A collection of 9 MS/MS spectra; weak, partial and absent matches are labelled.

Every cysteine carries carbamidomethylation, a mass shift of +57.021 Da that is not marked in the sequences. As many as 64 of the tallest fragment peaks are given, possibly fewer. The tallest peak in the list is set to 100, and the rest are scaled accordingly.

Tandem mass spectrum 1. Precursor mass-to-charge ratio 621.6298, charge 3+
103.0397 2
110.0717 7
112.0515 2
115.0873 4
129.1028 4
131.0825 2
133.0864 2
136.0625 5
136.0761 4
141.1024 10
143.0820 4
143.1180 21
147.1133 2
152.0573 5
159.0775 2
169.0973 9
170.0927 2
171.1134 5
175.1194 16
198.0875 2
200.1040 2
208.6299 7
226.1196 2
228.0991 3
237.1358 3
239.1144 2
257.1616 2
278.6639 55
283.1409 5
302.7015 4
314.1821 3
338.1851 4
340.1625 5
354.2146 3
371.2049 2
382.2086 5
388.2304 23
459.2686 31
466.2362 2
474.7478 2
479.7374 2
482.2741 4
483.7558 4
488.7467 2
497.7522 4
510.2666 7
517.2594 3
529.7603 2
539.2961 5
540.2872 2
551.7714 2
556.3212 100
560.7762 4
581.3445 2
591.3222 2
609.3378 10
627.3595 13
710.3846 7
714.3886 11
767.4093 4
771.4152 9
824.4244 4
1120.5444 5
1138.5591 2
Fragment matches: -
Possible peptides: no confident match

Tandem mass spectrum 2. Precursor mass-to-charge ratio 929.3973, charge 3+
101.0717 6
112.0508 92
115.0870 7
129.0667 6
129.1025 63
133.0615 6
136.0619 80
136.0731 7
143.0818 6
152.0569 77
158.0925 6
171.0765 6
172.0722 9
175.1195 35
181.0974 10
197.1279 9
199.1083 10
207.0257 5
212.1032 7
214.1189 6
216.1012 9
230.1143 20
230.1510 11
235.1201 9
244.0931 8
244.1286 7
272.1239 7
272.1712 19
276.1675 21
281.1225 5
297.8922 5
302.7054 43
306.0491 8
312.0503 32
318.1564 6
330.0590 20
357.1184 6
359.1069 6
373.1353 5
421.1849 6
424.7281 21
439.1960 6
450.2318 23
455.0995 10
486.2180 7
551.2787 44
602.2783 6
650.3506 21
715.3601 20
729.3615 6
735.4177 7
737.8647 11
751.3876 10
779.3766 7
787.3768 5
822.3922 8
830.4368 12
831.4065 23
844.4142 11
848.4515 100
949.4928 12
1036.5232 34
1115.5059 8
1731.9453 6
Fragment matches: -
Possible peptides: no peptide assigned

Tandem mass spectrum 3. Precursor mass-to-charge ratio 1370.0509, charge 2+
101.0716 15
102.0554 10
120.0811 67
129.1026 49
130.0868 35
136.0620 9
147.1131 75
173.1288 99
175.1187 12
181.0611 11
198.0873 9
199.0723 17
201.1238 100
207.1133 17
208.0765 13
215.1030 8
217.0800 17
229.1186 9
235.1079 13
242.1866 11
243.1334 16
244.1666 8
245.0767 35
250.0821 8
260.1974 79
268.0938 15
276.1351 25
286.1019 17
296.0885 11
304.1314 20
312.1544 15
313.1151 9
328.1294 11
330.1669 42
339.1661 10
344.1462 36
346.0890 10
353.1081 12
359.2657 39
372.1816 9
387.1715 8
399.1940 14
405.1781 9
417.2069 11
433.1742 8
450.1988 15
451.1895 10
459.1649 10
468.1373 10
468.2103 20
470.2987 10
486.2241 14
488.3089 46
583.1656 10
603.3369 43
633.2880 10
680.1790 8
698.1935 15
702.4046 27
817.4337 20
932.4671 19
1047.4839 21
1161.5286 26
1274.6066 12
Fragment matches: -
Possible peptides: none found

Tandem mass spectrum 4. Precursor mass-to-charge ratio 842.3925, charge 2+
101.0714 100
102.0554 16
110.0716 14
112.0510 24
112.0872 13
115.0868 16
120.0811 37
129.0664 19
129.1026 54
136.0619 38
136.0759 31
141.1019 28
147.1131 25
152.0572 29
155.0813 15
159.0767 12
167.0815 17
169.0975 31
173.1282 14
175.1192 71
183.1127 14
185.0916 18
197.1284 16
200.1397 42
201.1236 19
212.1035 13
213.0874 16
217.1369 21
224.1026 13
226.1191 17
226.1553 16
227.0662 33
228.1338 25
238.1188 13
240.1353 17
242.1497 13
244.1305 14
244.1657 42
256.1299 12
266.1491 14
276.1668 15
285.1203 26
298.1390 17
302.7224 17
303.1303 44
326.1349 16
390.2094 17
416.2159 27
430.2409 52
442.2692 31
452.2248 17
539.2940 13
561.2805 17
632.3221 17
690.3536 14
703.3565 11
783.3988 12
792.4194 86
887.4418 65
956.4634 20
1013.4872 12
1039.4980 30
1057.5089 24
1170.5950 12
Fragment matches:
  175.12 y1+
  430.24 y4+
  561.28 y5+
  632.32 y6+
  703.36 y7+
  887.44 y9+
  303.13 b3+
  416.22 b4+
  956.46 y10-H3PO4+
  1057.51 y11-H3PO4+
  1170.60 y12-H3PO4+
  285.12 b3-H2O+
  238.12 PSA-H2O internal
  256.13 PSA internal
  442.27 SQIL internal
  101.07 immonium Q
  112.09 immonium R-NH3
Possible peptides:
- SSQILTS[+79.9663]PSAAMPSAR: fairly confident, 90%
- SSQILT[+79.9663]SPSAAMPSAR: doubtful, 5%
Modifications: phosphorylation on S7; Elemental formula: C66H115N20O27PS; Calculated mass: 1682.7699 Da; Precursor error: +0.3 ppm; Order taken from the database: S1-Q3, L5-S7, P8-S9, P13-A15

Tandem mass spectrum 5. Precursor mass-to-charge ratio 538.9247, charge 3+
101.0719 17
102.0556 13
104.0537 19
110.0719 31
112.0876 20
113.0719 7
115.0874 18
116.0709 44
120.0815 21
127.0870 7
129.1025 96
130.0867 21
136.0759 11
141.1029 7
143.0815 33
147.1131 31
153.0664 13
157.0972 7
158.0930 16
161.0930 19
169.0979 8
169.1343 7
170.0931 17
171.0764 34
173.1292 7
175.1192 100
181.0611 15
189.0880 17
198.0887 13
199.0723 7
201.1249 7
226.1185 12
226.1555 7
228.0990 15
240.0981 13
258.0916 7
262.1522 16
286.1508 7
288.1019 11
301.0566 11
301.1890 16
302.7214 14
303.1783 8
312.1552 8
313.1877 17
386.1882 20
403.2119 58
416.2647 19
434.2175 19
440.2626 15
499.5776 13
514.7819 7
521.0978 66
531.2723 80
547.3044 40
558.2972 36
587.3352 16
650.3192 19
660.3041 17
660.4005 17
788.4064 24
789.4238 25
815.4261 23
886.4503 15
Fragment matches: -
Possible peptides: no peptide assigned

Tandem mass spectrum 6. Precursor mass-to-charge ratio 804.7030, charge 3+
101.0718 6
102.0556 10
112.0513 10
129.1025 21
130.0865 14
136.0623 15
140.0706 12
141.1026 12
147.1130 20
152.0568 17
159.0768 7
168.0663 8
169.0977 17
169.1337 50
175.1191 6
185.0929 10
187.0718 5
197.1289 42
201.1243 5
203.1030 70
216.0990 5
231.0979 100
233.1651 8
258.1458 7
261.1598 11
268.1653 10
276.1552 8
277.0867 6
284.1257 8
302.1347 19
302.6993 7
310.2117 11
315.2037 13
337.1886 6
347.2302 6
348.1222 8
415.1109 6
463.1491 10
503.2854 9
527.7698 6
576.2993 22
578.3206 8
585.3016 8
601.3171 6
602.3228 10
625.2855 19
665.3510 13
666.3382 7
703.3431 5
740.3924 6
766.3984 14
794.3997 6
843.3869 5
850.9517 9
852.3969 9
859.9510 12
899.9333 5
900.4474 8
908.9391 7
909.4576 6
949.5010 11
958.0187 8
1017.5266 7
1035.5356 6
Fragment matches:
  147.11 y1+
  347.23 y3+
  578.32 y6+
  665.35 y7+
  766.40 y8+
  231.10 b2+
  302.13 b3+
  129.10 y1-H2O+
  130.09 y1-NH3+
  503.29 y5-H2O+
  1035.54 y11-H3PO4+
  852.40 y17-H3PO4++
  908.94 y18-H3PO4++
  284.13 b3-H2O+
  203.10 a2+
  268.17 APV internal
  310.21 PVL internal
  101.07 immonium Q
  102.06 immonium E
Possible peptides:
- TEAPVLSASQS[+79.9663]KSS[+79.9663]LTSGSSSIK: doubtful, 20%
- TEAPVLSASQS[+79.9663]KS[+79.9663]SLTSGSSSIK: doubtful, 15%
- TEAPVLS[+79.9663]ASQSKSS[+79.9663]LTSGSSSIK: doubtful, 15%
- TEAPVLS[+79.9663]ASQSKS[+79.9663]SLTSGSSSIK: doubtful, 15%
- none of these: doubtful, 35%

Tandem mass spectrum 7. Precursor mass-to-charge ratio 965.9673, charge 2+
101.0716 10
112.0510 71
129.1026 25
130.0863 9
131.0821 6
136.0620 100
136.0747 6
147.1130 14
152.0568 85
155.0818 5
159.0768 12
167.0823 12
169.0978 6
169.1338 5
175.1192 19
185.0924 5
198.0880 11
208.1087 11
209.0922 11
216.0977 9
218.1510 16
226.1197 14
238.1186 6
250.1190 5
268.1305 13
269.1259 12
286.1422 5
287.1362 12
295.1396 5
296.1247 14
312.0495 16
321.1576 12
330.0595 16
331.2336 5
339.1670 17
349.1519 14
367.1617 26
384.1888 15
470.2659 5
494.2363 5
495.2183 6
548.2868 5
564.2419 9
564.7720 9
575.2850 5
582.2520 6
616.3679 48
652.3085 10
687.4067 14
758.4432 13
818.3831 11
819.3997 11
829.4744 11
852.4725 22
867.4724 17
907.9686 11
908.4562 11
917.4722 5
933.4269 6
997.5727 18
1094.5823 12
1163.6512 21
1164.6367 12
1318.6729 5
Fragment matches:
  147.11 y1+
  218.15 y2+
  331.23 y3+
  616.37 y6+
  687.41 y7+
  758.44 y8+
  829.47 y9+
  997.57 y11+
  226.12 b2+
  384.19 b4+
  129.10 y1-H2O+
  130.09 y1-NH3+
  1163.65 y13-H3PO4+
  208.11 b2-H2O+
  209.09 b2-NH3+
  295.14 b3-H2O+
  296.12 b3-NH3+
  367.16 b4-NH3+
  494.24 b5-H2O+
  495.22 b5-NH3+
  582.25 b6-NH3+
  652.31 b7-H2O+
  101.07 a1+
  268.13 PST-H2O internal
  269.13 SAQ-H2O internal
  286.14 PST internal
  287.14 SAQ internal
  470.27 PSTLA internal
  1164.64 y13-H3PO4+ isotope
Possible peptides:
- QPSAQSAPS[+79.9663]PAAAAPSTLAK: confident, 98%
Modifications: phosphorylation on S9; Elemental formula: C79H132N23O31P; Calculated mass: 1929.9197 Da; Precursor error: +0.2 ppm; Order taken from the database: Q1-P2, S3-A4, Q5-S9, P10-A11, P15-T17

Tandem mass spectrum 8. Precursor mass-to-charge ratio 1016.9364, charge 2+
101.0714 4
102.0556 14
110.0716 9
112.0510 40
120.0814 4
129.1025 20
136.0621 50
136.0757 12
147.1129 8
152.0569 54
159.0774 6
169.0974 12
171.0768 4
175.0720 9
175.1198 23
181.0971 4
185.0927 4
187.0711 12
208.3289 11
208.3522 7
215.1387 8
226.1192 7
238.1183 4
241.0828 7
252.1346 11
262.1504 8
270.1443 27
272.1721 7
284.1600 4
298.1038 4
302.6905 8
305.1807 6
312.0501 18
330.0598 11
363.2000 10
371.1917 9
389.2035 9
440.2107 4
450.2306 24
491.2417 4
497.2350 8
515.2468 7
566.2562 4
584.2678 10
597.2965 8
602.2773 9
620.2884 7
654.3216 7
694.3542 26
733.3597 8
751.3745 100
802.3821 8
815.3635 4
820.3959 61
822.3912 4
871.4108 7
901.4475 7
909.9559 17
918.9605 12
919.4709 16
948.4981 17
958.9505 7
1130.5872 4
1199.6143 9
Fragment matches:
  175.12 y1+
  262.15 y2+
  363.20 y3+
  450.23 y4+
  597.30 y5+
  654.32 y6+
  751.37 y7+
  175.07 b2+
  389.20 b4+
  620.29 b7+
  733.36 y7-H2O+
  820.40 y8-H3PO4+
  948.50 y9-H3PO4+
  270.14 b3-H2O+
  371.19 b4-H2O+
  515.25 b6-H2O+
  602.28 b7-H2O+
  215.14 LT internal
  120.08 immonium F
Possible peptides:
- SSLTSGSS[+79.9663]SIKS[+79.9663]PGFSTSR: tentative, 40%
- SSLTSGSSS[+79.9663]IKS[+79.9663]PGFSTSR: tentative, 40%
- SSLTSGS[+79.9663]SSIKS[+79.9663]PGFSTSR: doubtful, 10%
- SSLTS[+79.9663]GSSSIKS[+79.9663]PGFSTSR: doubtful, 5%

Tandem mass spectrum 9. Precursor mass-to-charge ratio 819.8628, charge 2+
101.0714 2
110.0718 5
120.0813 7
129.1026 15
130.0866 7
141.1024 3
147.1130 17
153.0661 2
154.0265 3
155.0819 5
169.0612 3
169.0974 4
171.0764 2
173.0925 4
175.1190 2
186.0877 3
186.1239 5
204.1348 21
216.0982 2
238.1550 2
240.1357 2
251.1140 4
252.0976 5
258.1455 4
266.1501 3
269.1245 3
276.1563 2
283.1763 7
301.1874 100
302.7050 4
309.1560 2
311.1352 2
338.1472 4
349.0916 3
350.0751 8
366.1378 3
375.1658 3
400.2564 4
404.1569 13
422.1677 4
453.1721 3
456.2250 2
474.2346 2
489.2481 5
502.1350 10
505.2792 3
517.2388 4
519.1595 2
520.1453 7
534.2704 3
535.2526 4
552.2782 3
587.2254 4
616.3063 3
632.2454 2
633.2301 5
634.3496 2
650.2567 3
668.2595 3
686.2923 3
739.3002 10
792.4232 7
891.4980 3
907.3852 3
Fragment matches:
  147.11 y1+
  204.13 y2+
  301.19 y3+
  400.26 y4+
  792.42 y8+
  891.50 y9+
  186.09 b2+
  129.10 y1-H2O+
  130.09 y1-NH3+
  186.12 y2-H2O+
  283.18 y3-H2O+
  169.06 b2-NH3+
  269.12 b3-H3PO4+
  349.09 b3-H2O+
  350.08 b3-NH3+
  650.26 b6-H3PO4+
  907.39 b9-H3PO4+
  101.07 a1+
  155.08 PG internal
  240.14 VGT-H2O internal
  258.15 VGT internal
  120.08 immonium F
Possible peptides:
- QGT[+79.9663]ST[+79.9663]LVGTFSVPGK: tentative, 40%
- QGT[+79.9663]S[+79.9663]TLVGTFSVPGK: doubtful, 35%
- QGTS[+79.9663]T[+79.9663]LVGTFSVPGK: doubtful, 20%

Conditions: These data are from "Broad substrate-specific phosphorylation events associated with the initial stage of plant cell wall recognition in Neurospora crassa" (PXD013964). The sample analysed here came from Neurospora crassa. The study asks how Neurospora crassa changes protein phosphorylation in the first minutes after sensing plant cell wall-related sugars. Sucrose-grown wild-type mycelium was starved briefly, then shifted for 2 min to D-galacturonic acid plus L-rhamnose, D-glucose, D-xylose, cellobiose or glucomannodextrins, or kept for 1 h without carbon, with 4 biological replicates. Global proteome and IMAC-enriched phosphoproteome were measured label-free. Measured on Q Exactive.